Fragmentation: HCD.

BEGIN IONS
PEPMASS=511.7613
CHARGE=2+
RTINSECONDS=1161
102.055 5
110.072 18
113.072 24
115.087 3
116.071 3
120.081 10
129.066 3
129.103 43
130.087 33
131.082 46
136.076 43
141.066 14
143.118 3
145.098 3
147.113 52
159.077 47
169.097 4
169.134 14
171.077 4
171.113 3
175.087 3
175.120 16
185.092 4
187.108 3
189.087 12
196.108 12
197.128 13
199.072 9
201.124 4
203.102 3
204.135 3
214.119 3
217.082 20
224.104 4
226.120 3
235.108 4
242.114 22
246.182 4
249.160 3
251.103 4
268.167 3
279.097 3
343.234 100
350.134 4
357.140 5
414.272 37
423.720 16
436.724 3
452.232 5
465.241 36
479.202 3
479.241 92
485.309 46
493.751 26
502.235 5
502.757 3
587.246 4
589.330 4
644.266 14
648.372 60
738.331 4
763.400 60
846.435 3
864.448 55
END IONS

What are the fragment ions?
147.113 → y1
246.182 → y2
343.234 → y3
414.272 → y4
485.309 → y5
648.372 → y6
763.400 → y7
864.448 → y8
159.077 → b2
129.103 → y1-18
130.087 → y1-17
846.435 → y8-18
423.720 → y8-18^2
141.066 → b2-18
242.114 → b3-18
357.140 → b4-18
131.082 → a2
502.757 → prec-18^2
169.097 → int AP
169.134 → int PV-28
185.092 → int TT-18
189.087 → int TD-28
197.128 → int PV
199.072 → int TD-18
203.102 → int TT
217.082 → int TD
235.108 → int YA
251.103 → int DY-28
268.167 → int APV
279.097 → int DY
350.134 → int DYA
136.076 → Y immonium

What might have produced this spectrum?
GTTDYAAPVK - 0.99

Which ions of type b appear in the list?
b2.

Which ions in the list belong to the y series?
y1, y2, y3, y4, y5, y6, y7 and y8.

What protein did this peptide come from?
Immunoglobulin heavy variable 3-15 (IGHV3-15, A0A0B4J1V0), residues 77 to 86.

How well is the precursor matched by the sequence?
Theoretical m/z 511.7613; mass error 0.0 ppm.